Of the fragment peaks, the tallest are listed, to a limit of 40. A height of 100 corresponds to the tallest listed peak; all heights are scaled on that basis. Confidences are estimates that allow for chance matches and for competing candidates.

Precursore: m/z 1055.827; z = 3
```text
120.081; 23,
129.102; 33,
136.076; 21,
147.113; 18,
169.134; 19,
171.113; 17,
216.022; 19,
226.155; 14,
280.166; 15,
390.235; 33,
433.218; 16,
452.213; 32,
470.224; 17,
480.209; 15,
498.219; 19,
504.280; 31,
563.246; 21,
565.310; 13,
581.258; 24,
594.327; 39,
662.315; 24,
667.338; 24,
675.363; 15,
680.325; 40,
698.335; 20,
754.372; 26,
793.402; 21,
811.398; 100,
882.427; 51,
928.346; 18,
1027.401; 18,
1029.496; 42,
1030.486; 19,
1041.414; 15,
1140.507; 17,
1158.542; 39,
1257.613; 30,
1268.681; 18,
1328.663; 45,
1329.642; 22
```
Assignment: EDGPVTVIGGPSGDDGGNNVAVEFAGSYNSGVK
How sure: fairly high
Could also be: none close
Modified residues: none; Chemical formula: C134H205N37O52; Calculated monoisotopic mass: 3164.4534 Da; Matched intensity: 68%; Source protein: GPI anchored protein, putative (AFUA_4G09600, Q4WPK6); Precursor neutral mass: 3164.459 Da; Residues whose order the peaks leave open: E1-V5, T6-V7, I8-V20, S30-V32
Ions assigned:
immonium F: 120.081
y1-H2O: 129.102
immonium Y: 136.076
y1: 147.113
int. IG: 171.113
y4: 390.235
a5: 470.224
b5-H2O: 480.209
b5: 498.219
y5: 504.280
b6-H2O: 581.258
y6: 667.338
b7-H2O: 680.325
b7: 698.335
y7: 754.372
b8-H2O: 793.402
y8: 811.398
y9: 882.427
y10: 1029.496
y24-H2O(2+): 1140.507
y11: 1158.542
y12: 1257.613
y13: 1328.663

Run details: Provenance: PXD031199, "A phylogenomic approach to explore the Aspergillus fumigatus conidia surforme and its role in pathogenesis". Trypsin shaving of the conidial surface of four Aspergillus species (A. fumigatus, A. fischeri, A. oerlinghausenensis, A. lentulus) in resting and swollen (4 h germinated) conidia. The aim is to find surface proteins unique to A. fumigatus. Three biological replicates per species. Experimental condition: material: conidial surface peptides (trypsin shaving); medium: potato dextrose agar. Proteolysis: trypsin. Instrument used: Q Exactive HF.